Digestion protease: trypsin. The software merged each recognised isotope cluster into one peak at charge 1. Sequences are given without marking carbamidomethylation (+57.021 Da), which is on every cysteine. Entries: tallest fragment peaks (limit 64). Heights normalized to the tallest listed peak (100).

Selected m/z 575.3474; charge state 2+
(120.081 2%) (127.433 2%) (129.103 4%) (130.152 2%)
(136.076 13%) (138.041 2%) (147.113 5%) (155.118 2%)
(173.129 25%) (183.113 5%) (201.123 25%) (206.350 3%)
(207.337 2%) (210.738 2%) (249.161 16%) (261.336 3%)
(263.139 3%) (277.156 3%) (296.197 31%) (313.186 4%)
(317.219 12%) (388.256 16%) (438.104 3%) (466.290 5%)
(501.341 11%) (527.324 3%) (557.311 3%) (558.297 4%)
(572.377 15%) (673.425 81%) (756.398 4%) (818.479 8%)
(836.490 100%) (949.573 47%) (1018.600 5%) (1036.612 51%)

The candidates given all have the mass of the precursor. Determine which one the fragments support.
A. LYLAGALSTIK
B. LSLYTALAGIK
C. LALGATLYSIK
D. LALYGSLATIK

B: LSLYTALAGIK.

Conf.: high
Ions assigned:
mz,ion
836.49,y8
673.43,y7
1036.61,y10
949.57,y9
296.20,b3-18
173.13,a2
201.12,b2
249.16,internal LY-28
388.26,y4
572.38,y6
136.08,immonium Y
317.22,y3
501.34,y5
818.48,y8-18
183.11,b2-18
466.29,y9-18(2+)
147.11,y1
1018.60,y10-18
129.10,y1-18
313.19,internal ALAG
277.16,internal LY